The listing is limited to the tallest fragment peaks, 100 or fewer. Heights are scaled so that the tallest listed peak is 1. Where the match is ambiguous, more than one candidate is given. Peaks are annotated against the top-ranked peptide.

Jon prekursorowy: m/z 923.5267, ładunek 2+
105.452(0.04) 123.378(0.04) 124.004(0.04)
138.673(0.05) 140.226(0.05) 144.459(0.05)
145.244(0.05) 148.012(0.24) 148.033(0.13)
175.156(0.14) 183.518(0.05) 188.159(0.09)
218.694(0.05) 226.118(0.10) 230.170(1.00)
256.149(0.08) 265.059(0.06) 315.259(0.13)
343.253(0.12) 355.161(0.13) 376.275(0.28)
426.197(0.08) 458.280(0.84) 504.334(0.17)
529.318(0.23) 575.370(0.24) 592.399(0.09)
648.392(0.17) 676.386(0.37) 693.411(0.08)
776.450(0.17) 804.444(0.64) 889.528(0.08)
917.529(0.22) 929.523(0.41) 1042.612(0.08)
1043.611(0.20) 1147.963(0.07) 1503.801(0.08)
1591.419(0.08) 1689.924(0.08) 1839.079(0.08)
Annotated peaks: 226.118 int(PQ) | 230.170 cleaved tag | 315.259 a1 | 343.253 b1 | 355.161 int(PQE) | 376.275 y1 | 426.197 int(PQEA) | 458.280 b2 | 504.334 y2 | 529.318 b3 | 575.370 y3 | 648.392 a4 | 676.386 b4 | 776.450 a5 | 804.444 b5 | 889.528 a6 | 917.529 b6 | 929.523 y6 | 1042.612 y7 | 1503.801 y11
Potential peptides:
1. [+229.1629]-IDAFQLPQEAQK[+229.1629]	very high
Mods: a TMT 6/10/11-plex tag on the N-terminus and a TMT 6/10/11-plex tag on K12
Elemental formula: C78[13C]8H138N18[15N]2O24
Calculated monoisotopic mass: 1845.0402 Da
Error: -0.7 ppm
Bonds covered: 9 of 11
From protein: Utrophin (Utrn, E9Q6R7)
Location: 1368-1379
Protein's organism: Mus musculus
Order not fixed by the main ion series: P7-E9

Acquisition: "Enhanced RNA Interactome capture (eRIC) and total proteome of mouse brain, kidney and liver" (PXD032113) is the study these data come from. Biological source: Mus musculus. Organ cryosections UV-crosslinked (254 nm) or not, lysed, poly(A) RNPs captured on LNA2.T beads and RNase-eluted; SP3 digestion, TMT10plex labelling, high-pH fractionation; nano-LC C18 on Orbitrap Fusion Lumos, positive DDA. The sample: strain: C57BL/6J; genotype: wild type. Digestion: trypsin. Instrument = Orbitrap Fusion Lumos.